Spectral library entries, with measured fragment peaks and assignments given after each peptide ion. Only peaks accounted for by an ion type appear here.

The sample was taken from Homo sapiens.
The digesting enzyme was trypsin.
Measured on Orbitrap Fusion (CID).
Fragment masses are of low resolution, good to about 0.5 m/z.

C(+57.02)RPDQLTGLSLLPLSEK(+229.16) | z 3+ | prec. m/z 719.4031
- Mz 376.24; h 7; ion y1
- Mz 401.77; h 19; ion y5++
- Mz 458.25; h 5; ion y6++
- Mz 505.29; h 8; ion y2
- Mz 521.35; h 3; ion b9++
- Mz 555.77; h 7; ion b10-H2O++
- Mz 564.84; h 4; ion b10++
- Mz 592.32; h 11; ion y3
- Mz 612.41; h 25; ion b11-H2O++
- Mz 621.44; h 16; ion b11++
- Mz 669.07; h 21; ion b12-H2O++
- Mz 677.97; h 100; ion b12++
- Mz 705.36; h 3; ion y4
- Mz 726.52; h 3; ion b13++
- Mz 783.03; h 9; ion b14++
- Mz 802.42; h 78; ion y5
- Mz 803.37; h 15; ion y5 isotope
- Mz 817.55; h 3; ion b15-H2O++
- Mz 826.52; h 11; ion b15++
- Mz 881.98; h 3; ion b16-H2O++
- Mz 891.03; h 13; ion b16++
- Mz 915.47; h 9; ion y6
- Mz 1241.63; h 3; ion b11
- Mz 1354.61; h 12; ion b12
- Mz 1355.60; h 5; ion b12 isotope
Confidence: 99%

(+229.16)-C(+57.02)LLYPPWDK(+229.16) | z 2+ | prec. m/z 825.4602
- Mz 376.17; h 24; ion y1
- Mz 390.15; h 7; ion b1
- Mz 503.19; h 12; ion b2
- Mz 616.32; h 33; ion b3
- Mz 751.37; h 6; ion a4
- Mz 774.36; h 8; ion y4
- Mz 779.40; h 77; ion b4
- Mz 816.47; h 5; ion p-H2O++
- Mz 853.46; h 5; ion y5-H2O
- Mz 871.44; h 100; ion y5
- Mz 872.42; h 8; ion y5 isotope
- Mz 1034.48; h 20; ion y6
- Mz 1147.54; h 8; ion y7
- Mz 1274.53; h 19; ion b8
Confidence: 99%